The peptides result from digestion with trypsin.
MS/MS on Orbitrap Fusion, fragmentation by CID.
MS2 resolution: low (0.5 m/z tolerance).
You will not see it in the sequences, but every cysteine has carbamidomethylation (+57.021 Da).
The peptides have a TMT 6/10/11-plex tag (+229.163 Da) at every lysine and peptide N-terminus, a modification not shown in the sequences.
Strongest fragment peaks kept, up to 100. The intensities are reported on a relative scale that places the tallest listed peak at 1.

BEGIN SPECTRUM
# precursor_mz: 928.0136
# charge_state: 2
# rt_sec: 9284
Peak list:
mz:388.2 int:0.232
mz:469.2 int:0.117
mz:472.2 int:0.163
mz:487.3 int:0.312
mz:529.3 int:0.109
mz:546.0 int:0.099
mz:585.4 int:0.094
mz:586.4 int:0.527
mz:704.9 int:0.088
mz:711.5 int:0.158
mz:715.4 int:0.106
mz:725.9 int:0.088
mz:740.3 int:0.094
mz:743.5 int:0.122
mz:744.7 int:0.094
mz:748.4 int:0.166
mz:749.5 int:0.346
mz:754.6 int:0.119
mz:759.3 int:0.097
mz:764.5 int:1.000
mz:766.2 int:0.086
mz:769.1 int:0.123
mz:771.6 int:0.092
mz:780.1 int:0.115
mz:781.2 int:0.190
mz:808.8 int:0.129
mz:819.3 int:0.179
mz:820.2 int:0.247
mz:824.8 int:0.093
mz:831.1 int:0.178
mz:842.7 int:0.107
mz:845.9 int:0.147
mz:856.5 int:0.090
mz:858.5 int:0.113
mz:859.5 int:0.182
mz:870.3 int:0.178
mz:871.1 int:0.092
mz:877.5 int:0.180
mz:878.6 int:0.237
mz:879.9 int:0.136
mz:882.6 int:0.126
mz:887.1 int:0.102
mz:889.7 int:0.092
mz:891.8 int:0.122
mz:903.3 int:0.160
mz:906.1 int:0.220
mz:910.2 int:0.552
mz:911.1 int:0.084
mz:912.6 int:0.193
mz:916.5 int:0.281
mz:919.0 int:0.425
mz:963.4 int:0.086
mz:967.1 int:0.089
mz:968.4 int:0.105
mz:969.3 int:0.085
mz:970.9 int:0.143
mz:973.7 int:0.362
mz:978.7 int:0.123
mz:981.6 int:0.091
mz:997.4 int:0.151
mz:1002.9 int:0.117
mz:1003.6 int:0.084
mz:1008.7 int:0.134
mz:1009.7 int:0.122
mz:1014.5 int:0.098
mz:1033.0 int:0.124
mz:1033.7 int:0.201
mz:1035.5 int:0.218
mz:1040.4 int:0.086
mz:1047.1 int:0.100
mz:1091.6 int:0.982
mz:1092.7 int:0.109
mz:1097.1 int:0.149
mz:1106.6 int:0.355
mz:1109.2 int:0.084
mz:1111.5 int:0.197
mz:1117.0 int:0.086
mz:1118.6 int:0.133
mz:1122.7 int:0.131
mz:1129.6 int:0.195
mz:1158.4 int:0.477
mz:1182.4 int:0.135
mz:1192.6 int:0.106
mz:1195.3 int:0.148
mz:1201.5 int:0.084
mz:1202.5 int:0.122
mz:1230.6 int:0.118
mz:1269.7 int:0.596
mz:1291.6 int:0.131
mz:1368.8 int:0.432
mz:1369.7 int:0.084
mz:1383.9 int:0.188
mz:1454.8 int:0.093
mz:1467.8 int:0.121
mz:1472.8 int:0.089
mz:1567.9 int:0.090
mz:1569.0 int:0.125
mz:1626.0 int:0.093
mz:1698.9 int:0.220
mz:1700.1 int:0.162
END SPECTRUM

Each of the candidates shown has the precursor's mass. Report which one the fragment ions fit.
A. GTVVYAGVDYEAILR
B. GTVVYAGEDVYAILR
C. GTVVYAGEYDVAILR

The answer is GTVVYAGVDYEAILR, option A. For the b and y ions, the match counts are 20 for A, 17 for B and 17 for C.

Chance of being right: 0.99
Explained peaks: 472.2 -> y4, 764.5 -> y6 +YE, 978.7 -> y8 +VD, 1035.5 -> y9 +G, 1106.6 -> y10 +A, 1269.7 -> y11 +Y, 1368.8 -> y12 +V, 1467.8 -> y13 +V, 1569.0 -> y14 +T, 388.2 -> b2 +GT, 487.3 -> b3 +V, 586.4 -> b4 +V, 749.5 -> b5 +Y, 877.5 -> b7 +AG, 1091.6 -> b9 +VD, 1383.9 -> b11 +YE, 1454.8 -> b12 +A, 1567.9 -> b13 +I, 859.5 -> b7-H2O, 919.0 -> precursor-H2O^2, 1092.7 -> b9+i, 1369.7 -> y12+i